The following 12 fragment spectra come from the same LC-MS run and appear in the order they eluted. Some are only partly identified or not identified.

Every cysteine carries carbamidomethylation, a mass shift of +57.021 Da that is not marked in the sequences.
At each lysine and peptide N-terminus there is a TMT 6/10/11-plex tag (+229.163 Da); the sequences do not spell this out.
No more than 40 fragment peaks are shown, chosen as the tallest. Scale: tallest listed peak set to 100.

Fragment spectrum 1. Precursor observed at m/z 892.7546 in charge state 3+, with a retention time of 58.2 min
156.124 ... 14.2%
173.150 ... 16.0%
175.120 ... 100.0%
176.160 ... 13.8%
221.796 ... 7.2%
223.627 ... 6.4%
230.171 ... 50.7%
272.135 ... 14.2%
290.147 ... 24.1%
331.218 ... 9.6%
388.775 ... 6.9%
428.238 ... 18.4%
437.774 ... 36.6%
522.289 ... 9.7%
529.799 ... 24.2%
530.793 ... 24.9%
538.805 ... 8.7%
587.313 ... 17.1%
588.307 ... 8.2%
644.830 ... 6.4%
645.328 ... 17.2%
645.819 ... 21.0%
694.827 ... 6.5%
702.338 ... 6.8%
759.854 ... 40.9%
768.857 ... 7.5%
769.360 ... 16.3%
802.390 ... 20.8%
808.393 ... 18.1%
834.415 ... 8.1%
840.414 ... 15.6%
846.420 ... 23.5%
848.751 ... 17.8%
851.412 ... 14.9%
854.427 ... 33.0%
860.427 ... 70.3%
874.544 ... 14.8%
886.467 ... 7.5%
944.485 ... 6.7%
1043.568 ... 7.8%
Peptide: TAKDS[Phospho]DDDDDVTVTVDRDR
Confidence: 99%
Runners-up: nothing close
Precursor error: +3.4 ppm
Intensity explained: 54%
Order taken from the database: A2-D4, S5-D8, V11-D16
Fragment assignments: 175.120 [y1] | 230.171 [whole tag] | 759.854 [b10-H3PO4 2+] | 437.774 [b4 2+] | 530.793 [y9 2+] | 529.799 [b6-H3PO4 2+] | 290.147 [y2] | 645.819 [y11 2+] | 428.238 [y3-H2O] | 587.313 [b7-H3PO4 2+] | 874.544 [b4] | 272.135 [y2-H2O] | 331.218 [b1] | 588.307 [y10 2+] | 702.338 [b9-H3PO4 2+] | 944.485 [y8-NH3] | 223.627 [y3 2+] | 644.830 [b8-H3PO4 2+]

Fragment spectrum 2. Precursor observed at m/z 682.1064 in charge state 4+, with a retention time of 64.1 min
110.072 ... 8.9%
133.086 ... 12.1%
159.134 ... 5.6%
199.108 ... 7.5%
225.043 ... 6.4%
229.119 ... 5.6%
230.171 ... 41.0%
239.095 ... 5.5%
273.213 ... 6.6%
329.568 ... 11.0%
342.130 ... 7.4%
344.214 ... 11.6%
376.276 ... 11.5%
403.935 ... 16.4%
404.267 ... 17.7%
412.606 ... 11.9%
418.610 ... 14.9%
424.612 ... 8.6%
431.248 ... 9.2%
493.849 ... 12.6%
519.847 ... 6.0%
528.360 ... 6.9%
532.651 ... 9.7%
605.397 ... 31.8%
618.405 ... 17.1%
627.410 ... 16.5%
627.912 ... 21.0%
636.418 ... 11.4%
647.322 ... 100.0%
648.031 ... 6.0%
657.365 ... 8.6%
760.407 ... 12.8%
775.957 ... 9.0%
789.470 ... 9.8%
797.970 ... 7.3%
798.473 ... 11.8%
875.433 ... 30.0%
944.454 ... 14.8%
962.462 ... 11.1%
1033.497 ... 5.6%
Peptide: NSTDLDSAPEDPTS[Phospho]PKRK
Confidence: 98%
Runners-up: nothing close
Precursor error: +0.9 ppm
Intensity explained: 61%
Order taken from the database: T3-D4, P9-S14, P15-R17
Fragment assignments: 647.322 [b4] | 230.171 [whole tag] | 875.433 [b6] | 627.912 [y7-H3PO4 2+ iso1] | 627.410 [y7-H3PO4 2+] | 944.454 [b7-H2O] | 760.407 [b5] | 493.849 [y4 2+] | 798.473 [y10-H3PO4 2+ iso1] | 344.214 [b1] | 376.276 [y1] | 962.462 [b7] | 329.568 [y4 3+] | 431.248 [b2] | 199.108 [internal PT] | 342.130 [internal PED] | 797.970 [y10-H3PO4 2+] | 528.360 [y5-H3PO4 2+] | 229.119 [internal DL] | 1033.497 [b8]

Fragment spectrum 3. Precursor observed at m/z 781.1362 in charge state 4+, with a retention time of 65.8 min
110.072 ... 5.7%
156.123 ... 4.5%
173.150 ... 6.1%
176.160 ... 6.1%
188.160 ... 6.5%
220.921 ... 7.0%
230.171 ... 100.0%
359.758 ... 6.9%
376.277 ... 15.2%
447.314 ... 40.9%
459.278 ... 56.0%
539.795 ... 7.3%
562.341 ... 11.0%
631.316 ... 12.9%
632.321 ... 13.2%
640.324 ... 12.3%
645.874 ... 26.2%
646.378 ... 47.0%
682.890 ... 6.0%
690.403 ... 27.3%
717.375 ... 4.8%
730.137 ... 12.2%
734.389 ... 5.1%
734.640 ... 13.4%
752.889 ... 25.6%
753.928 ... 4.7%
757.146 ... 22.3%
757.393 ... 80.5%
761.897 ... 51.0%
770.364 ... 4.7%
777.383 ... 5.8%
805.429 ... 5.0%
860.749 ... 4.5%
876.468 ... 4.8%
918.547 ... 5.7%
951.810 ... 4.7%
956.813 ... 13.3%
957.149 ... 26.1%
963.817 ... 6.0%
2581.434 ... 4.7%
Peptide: KGTGDCS[Phospho]DEEVDGKADGADAK
Confidence: 90%
Runners-up: nothing close
Precursor error: +2.0 ppm
Intensity explained: 41%
Order taken from the database: K1-D5, C6-D12, G13-K14, G17-A18
Fragment assignments: 230.171 [whole tag] | 459.278 [b5 2+] | 447.314 [y2] | 690.403 [y5] | 645.874 [y9 2+] | 376.277 [y1] | 631.316 [b8-H3PO4 2+] | 562.341 [y3] | 805.429 [y6] | 876.468 [y7]

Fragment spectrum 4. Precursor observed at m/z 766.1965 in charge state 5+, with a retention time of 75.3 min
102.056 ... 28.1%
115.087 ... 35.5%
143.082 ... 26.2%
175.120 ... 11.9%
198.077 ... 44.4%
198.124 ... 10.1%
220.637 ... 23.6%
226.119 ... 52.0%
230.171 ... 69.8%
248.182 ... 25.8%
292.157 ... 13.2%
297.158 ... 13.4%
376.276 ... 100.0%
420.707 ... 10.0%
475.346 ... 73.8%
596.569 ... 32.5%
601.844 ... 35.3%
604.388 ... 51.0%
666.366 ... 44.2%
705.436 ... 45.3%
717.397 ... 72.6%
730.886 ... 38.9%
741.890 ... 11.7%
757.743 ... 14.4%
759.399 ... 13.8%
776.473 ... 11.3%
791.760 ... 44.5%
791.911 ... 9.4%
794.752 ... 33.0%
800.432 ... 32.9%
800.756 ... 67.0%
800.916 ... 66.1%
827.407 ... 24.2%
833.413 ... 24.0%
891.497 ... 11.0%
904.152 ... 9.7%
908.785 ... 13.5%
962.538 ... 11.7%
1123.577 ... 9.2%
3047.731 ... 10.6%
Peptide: KAEGAGTEEEGT[Phospho]PKESEPQAAADATEVK
Confidence: 85%
Runners-up: KAEGAGTEEEGTPKES[Phospho]EPQAAADATEVK 5%
Precursor error: +3.4 ppm
Intensity explained: 62%
Order taken from the database: K1-E8, T12-E17, P18-A21
Fragment assignments for the leading candidate: 376.276 [y1] | 475.346 [y2] | 230.171 [whole tag] | 800.916 [b12-H3PO4 2+] | 226.119 [internal PQ] | 604.388 [y3] | 705.436 [y4] | 666.366 [b9 2+] | 730.886 [b10 2+] | 115.087 [internal AA-CO] | 601.844 [b8 2+] | 800.432 [internal PKESE] | 102.056 [imm(E)] | 143.082 [internal AA] | 833.413 [b17 3+] | 759.399 [b11 2+] | 297.158 [internal PQA] | 962.538 [y7] | 776.473 [y5] | 891.497 [y6] | 198.124 [internal PQ-CO]

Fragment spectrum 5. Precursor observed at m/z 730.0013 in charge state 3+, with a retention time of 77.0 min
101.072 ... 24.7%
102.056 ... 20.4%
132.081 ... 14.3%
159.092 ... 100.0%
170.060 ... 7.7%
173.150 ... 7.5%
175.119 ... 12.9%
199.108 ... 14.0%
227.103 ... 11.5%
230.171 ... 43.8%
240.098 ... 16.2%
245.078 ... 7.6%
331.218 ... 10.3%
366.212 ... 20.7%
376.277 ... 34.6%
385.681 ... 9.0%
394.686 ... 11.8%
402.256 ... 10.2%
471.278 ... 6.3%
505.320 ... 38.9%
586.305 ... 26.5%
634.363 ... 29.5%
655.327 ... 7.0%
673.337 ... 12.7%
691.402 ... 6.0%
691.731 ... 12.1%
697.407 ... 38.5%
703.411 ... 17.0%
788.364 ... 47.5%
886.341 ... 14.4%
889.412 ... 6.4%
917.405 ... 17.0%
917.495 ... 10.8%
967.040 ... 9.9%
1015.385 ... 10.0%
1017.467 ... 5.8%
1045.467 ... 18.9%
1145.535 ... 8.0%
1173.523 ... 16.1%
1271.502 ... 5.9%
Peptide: TAS[Phospho]DSDEQQWPEEK
Confidence: 90%
Runners-up: TASDS[Phospho]DEQQWPEEK 10%
Precursor error: +2.1 ppm
Intensity explained: 74%
Order taken from the database: S3-D6
Fragment assignments for the leading candidate: 159.092 [imm(W)] | 788.364 [b6-H3PO4] | 230.171 [whole tag] | 505.320 [y2] | 376.277 [y1] | 634.363 [y3] | 586.305 [b4-H3PO4] | 101.072 [imm(Q)] | 366.212 [y4 2+] | 102.056 [imm(E)] | 1045.467 [b8-H3PO4] | 917.405 [b7-H3PO4] | 1173.523 [b9-H3PO4] | 886.341 [b6] | 199.108 [internal PE-CO] | 673.337 [b5-H3PO4] | 227.103 [internal PE] | 917.495 [y5] | 331.218 [b1] | 402.256 [b2] | 1015.385 [b7] | 245.078 [internal DE] | 471.278 [b3-H3PO4] | 1271.502 [b9]

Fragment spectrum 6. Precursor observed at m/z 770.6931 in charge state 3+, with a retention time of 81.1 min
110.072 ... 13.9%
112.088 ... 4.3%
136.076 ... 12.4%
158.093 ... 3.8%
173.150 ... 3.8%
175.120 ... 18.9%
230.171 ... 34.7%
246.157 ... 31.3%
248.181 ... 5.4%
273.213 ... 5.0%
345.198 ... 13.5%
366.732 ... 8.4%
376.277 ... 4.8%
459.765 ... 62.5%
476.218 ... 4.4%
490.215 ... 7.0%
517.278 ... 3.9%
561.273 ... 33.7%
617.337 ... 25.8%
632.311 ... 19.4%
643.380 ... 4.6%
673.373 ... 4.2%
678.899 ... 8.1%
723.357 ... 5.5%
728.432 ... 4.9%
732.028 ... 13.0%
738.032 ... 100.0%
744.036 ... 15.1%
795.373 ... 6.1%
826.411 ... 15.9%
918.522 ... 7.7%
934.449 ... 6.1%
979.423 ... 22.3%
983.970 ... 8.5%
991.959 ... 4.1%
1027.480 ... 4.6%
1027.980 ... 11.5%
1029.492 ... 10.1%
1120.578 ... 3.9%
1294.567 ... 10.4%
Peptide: DTDAYS[Phospho]DLSDGEKEAR
Confidence: 99%
Runners-up: nothing close
Precursor error: +4.7 ppm
Intensity explained: 78%
Order taken from the database: T2-D3, S6-D7, G11-E12, K13-E14
Fragment assignments: 738.032 [prec-H3PO4 3+] | 459.765 [y6 2+] | 230.171 [whole tag] | 561.273 [b3] | 246.157 [y2] | 617.337 [y9 2+] | 979.423 [b7-H3PO4] | 632.311 [b4] | 175.120 [y1] | 826.411 [y13-H3PO4 2+] | 345.198 [b1] | 136.076 [imm(Y)] | 1294.567 [b10-H3PO4] | 983.970 [b14-H3PO4 2+] | 366.732 [y4 2+] | 918.522 [y6] | 934.449 [y15-H3PO4 2+] | 795.373 [b5] | 112.088 [imm(R-NH3)] | 673.373 [internal GEKE] | 517.278 [y7 2+] | 1120.578 [y8] | 158.093 [y1-NH3]

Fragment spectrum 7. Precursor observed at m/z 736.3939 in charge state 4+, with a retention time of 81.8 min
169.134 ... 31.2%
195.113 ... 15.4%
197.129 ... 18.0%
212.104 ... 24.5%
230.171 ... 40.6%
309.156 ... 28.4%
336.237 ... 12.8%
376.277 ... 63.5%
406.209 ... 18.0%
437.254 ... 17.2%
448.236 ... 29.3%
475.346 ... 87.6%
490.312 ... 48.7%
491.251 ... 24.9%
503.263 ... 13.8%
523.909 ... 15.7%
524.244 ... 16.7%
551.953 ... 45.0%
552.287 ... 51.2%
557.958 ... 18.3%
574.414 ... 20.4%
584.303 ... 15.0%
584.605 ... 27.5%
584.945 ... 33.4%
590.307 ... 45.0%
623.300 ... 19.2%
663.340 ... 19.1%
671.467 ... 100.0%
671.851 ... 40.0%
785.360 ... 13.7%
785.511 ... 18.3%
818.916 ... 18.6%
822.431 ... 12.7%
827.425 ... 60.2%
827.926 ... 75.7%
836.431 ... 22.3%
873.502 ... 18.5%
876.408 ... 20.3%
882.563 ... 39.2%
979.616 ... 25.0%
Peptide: TGIRTDS[Phospho]REDEISPPPPNPVVK
Confidence: 95%
Runners-up: nothing close
Precursor error: +5.1 ppm
Intensity explained: 61%
Order taken from the database: T1-D6, S7-E11, I12-P15
Fragment assignments: 671.467 [y4] | 475.346 [y2] | 376.277 [y1] | 490.312 [y7 2+] | 230.171 [whole tag] | 671.851 [b10-H3PO4 2+] | 882.563 [y6] | 169.134 [internal PV-CO] | 309.156 [internal PPN] | 979.616 [y7] | 212.104 [internal PN] | 836.431 [b13-H3PO4 2+] | 574.414 [y3] | 876.408 [b13-H2O 2+] | 873.502 [b6] | 785.511 [y5] | 197.129 [internal PV] | 406.209 [internal PPPN] | 437.254 [b6 2+] | 524.244 [b11 3+ iso1] | 523.909 [b11 3+] | 195.113 [internal PP] | 503.263 [internal PPPPN] | 785.360 [b11 2+] | 336.237 [y4 2+]

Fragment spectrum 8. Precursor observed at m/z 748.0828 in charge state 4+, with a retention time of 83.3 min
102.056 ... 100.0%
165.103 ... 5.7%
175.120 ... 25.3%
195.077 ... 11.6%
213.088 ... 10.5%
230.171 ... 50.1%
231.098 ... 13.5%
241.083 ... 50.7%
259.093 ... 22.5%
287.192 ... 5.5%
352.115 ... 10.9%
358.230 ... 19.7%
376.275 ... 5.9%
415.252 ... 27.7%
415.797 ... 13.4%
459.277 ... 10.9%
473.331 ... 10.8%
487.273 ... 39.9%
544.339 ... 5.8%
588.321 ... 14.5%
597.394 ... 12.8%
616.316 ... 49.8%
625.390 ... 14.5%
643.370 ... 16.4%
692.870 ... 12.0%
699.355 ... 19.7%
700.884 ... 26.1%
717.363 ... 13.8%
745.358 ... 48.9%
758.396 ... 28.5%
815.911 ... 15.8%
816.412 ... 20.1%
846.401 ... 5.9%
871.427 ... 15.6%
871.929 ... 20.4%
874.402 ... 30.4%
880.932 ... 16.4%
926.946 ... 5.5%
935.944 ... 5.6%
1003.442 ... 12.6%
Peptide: GAEEEEEEEDDDS[Phospho]EEEIKAIR
Confidence: 99%
Runners-up: nothing close
Precursor error: +0.2 ppm
Intensity explained: 64%
Order taken from the database: E8-E14, E15-I20
Fragment assignments: 102.056 [imm(E)] | 230.171 [whole tag] | 616.316 [b4] | 745.358 [b5] | 487.273 [b3] | 874.402 [b6] | 758.396 [y11-H3PO4 2+] | 700.884 [y10-H3PO4 2+] | 175.120 [y1] | 816.412 [y12-H3PO4 2+ iso1] | 358.230 [b2] | 643.370 [y9-H3PO4 2+] | 815.911 [y12-H3PO4 2+] | 588.321 [a4] | 717.363 [a5] | 1003.442 [b7] | 459.277 [a3] | 846.401 [a6] | 544.339 [y7 2+] | 287.192 [b1]

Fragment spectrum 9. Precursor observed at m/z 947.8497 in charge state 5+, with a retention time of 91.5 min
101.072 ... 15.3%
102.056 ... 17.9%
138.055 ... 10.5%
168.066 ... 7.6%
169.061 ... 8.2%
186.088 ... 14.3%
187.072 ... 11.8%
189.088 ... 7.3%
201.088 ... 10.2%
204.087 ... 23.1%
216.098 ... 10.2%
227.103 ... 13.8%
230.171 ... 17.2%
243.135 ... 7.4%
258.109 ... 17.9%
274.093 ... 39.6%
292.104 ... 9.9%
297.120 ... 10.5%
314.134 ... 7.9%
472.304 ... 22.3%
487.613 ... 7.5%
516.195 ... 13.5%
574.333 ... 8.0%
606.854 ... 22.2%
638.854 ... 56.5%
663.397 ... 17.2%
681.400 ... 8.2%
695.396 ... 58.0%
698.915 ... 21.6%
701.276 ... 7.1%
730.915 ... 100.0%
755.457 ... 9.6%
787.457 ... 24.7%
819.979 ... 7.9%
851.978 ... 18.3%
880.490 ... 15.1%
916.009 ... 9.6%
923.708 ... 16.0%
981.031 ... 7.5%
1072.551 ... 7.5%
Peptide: KLAGDM[Oxidation]GELALEGAEGQAEGSTPDKEASSQPESSDANTSS[Phospho]
Confidence: 20%
Runners-up: KLAGDM[Oxidation]GELALEGAEGQAEGST[Phospho]PDKEASSQPESSDANTSS 10%; KLAGDM[Oxidation]GELALEGAEGQAEGSTPDKEASSQPESSDANTS[Phospho]S 5%
Fragment assignments for the leading candidate: 730.915 [b10 2+] | 695.396 [b9 2+] | 638.854 [b8 2+] | 787.457 [b11 2+] | 472.304 [b5 2+] | 851.978 [b12 2+] | 102.056 [imm(E)] | 258.109 [internal EGA] | 230.171 [whole tag] | 101.072 [imm(Q)] | 880.490 [b13 2+] | 186.088 [internal GQ] | 227.103 [internal PE] | 516.195 [internal PESSD] | 187.072 [internal GE] | 201.088 [internal AE] | 216.098 [internal SQ] | 916.009 [b14 2+] | 169.061 [internal GE-H2O] | 574.333 [b7 2+] | 314.134 [internal TPD] | 243.135 [internal EL] | 189.088 [internal ST]

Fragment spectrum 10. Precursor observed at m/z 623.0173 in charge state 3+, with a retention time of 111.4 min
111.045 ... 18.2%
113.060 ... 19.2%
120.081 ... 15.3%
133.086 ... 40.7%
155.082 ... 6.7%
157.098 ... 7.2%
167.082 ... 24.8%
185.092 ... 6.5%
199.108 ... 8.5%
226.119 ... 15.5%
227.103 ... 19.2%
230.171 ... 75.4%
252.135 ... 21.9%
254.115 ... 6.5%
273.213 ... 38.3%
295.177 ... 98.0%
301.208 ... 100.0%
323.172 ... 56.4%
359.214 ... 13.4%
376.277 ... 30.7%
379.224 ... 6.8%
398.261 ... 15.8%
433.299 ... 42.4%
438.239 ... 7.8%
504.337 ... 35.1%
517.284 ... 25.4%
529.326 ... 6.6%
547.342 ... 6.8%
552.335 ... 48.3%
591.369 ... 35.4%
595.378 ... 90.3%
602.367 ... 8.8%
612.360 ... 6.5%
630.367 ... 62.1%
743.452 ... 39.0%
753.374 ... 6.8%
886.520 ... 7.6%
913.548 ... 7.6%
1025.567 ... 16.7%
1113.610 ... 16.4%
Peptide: EASLILGVS[Phospho]PSAGK
Confidence: 99%
Runners-up: nothing close
Precursor error: +1.7 ppm
Intensity explained: 33%
Order taken from the database: A2-S3, L6-P10
Fragment assignments: 230.171 [whole tag] | 630.367 [b4] | 433.299 [y2] | 743.452 [b5] | 591.369 [y4] | 504.337 [y3] | 376.277 [y1] | 517.284 [b3] | 359.214 [b1] | 379.224 [y6-H3PO4 2+] | 612.360 [b4-H2O]

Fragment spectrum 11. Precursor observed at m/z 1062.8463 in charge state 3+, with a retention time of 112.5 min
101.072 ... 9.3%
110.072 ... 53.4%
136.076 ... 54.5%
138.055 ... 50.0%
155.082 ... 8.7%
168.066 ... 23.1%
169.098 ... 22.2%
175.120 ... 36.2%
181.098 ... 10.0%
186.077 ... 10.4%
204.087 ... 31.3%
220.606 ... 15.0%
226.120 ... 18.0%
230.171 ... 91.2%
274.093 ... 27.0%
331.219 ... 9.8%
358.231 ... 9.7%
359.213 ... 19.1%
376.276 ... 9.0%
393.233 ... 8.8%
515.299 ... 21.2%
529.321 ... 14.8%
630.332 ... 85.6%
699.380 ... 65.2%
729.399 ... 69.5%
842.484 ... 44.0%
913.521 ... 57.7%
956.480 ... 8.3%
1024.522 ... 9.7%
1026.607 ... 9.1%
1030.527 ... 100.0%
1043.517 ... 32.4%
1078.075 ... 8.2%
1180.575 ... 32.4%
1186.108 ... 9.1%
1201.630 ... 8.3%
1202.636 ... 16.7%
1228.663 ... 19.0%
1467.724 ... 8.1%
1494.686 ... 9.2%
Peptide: EVGDVIALSDIS[Phospho]PSGAADHSQEPSPVGSR
Confidence: 65%
Runners-up: EVGDVIALSDISPS[Phospho]GAADHSQEPSPVGSR 30%
Fragment assignments for the leading candidate: 230.171 [whole tag] | 630.332 [b4] | 729.399 [b5] | 699.380 [y7] | 913.521 [b7] | 110.072 [imm(H)] | 842.484 [b6] | 175.120 [y1] | 1043.517 [y10] | 1180.575 [y11] | 515.299 [b3] | 359.213 [b1] | 1228.663 [b10] | 331.219 [a1] | 101.072 [imm(Q)] | 1494.686 [y15] | 1026.607 [b8] | 956.480 [y9]

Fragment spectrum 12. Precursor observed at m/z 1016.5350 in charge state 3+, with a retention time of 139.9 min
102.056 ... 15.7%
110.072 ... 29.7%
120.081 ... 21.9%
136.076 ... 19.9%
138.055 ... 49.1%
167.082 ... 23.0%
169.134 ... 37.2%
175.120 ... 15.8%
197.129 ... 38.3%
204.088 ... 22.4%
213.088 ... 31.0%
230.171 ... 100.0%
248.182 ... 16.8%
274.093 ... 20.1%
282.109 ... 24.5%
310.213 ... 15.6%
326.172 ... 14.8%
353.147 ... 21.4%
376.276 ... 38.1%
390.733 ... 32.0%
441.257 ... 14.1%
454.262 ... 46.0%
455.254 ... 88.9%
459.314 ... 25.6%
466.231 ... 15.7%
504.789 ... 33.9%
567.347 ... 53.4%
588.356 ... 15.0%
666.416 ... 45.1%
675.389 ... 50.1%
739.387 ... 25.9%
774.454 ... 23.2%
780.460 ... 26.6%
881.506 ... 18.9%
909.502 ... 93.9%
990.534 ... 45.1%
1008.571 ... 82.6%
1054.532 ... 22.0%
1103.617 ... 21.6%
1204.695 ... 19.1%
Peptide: SHLVNEVPVLAS[Phospho]PDLLSEVSEM[Oxidation]K
Confidence: 85%
Runners-up: nothing close
Precursor error: +4.2 ppm
Intensity explained: 80%
Order taken from the database: S1-H2, P8-V9, L10-L16, S17-V19, S20-M22
Fragment assignments: 230.171 [whole tag] | 909.502 [b6] | 455.254 [b6 2+] | 1008.571 [b7] | 567.347 [b3] | 675.389 [y4-CH4SO] | 454.262 [b2] | 666.416 [b4] | 990.534 [y7-CH4SO] | 197.129 [internal VP] | 376.276 [y1] | 169.134 [internal VP-CO] | 504.789 [b7 2+] | 390.733 [b5 2+] | 213.088 [internal PD] | 110.072 [imm(H)] | 780.460 [b5] | 739.387 [y4] | 459.314 [y2-CH4SO] | 774.454 [y5-CH4SO] | 1054.532 [y7] | 1103.617 [y8-CH4SO] | 1204.695 [b9] | 881.506 [a6] | 102.056 [imm(E)] | 310.213 [internal PVL] | 588.356 [y3-CH4SO] | 326.172 [internal EVP]

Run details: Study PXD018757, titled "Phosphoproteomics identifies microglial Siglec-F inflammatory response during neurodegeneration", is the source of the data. Species of origin: Mus musculus. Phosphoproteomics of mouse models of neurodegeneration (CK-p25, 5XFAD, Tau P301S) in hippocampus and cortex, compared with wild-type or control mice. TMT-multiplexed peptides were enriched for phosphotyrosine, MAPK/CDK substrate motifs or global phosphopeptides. Experimental condition: method: TMT labelled, phosphopeptide enrichment, LC-MS/MS. Protein digestion was performed with trypsin. Method used for fragmentation: HCD.